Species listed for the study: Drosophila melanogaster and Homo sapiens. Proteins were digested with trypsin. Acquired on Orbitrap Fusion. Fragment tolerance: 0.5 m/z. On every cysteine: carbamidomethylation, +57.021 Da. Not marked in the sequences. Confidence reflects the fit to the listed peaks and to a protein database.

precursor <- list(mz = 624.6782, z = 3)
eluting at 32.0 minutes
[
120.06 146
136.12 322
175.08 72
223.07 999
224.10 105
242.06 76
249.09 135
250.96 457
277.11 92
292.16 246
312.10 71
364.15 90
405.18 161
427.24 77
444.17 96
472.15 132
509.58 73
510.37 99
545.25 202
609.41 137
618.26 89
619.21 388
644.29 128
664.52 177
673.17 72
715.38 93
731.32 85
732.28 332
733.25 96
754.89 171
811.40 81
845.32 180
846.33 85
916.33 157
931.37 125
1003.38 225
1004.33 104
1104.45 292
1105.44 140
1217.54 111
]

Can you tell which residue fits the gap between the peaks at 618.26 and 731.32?
The distance between the peaks is 113.06, which fits the residue mass of leucine or isoleucine (L/I), 113.08.

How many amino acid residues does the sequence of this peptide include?
Its length is 17 residues.

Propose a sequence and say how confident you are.
FNQEVLPITDAVTVIGR
Chance of being right: 99%

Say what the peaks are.
y1 175.08, y4 444.17, y4(2+) 223.07, y5 545.25, y6 644.29, y7 715.38, y9 931.37, b5 618.26, b6 731.32, b12(2+) 664.52, y4-NH3 427.24, b7-NH3 811.40, Imm-F 120.06

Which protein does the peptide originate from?
Forkhead box K, isoform N (FoxK, M9PF47, Drosophila melanogaster), residues 159 to 175; number of other genes with the same peptide: 1.